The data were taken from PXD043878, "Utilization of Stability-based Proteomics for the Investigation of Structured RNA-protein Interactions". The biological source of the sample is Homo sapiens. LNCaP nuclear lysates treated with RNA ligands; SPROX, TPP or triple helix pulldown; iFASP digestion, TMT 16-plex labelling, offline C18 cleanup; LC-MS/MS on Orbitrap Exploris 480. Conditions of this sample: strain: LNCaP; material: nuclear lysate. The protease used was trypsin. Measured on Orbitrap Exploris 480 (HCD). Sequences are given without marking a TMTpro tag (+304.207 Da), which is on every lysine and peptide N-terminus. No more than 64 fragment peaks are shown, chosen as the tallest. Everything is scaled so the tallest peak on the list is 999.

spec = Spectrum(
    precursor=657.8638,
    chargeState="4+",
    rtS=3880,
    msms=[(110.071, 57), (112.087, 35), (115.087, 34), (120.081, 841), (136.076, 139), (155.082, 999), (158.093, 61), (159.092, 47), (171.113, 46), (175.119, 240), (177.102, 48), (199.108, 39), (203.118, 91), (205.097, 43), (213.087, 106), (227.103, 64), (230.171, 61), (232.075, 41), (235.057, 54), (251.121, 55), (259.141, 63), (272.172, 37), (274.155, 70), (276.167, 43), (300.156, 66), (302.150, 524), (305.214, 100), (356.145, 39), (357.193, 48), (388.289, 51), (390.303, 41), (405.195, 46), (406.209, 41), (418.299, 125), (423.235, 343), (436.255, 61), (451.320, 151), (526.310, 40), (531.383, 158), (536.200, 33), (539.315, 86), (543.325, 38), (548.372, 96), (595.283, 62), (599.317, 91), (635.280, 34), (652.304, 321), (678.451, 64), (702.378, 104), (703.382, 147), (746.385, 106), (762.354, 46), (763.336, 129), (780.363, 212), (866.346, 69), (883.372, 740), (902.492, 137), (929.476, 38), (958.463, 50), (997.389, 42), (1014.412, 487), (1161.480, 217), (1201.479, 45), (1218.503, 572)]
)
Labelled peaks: 451.320 y1, 548.372 y2, 436.255 b1, 599.317 b2, 746.385 b3, 958.463 b5, 120.081 imm. F, 136.076 imm. Y, 305.214 tag ion
ID: MYFPDVEFDIKSPK (0.90)
Molecular formula: C105[13C]21H193N19[15N]6O32S
Precursor mass error: -8.7 ppm
Matched intensity: 18%
Backbone bonds with an ion: 6 of 13
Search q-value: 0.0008
Protein match: Neuroblast differentiation-associated protein AHNAK (AHNAK, Q09666)
Residues: 5088-5101
Taxon: Homo sapiens
Measured neutral mass: 2627.426 Da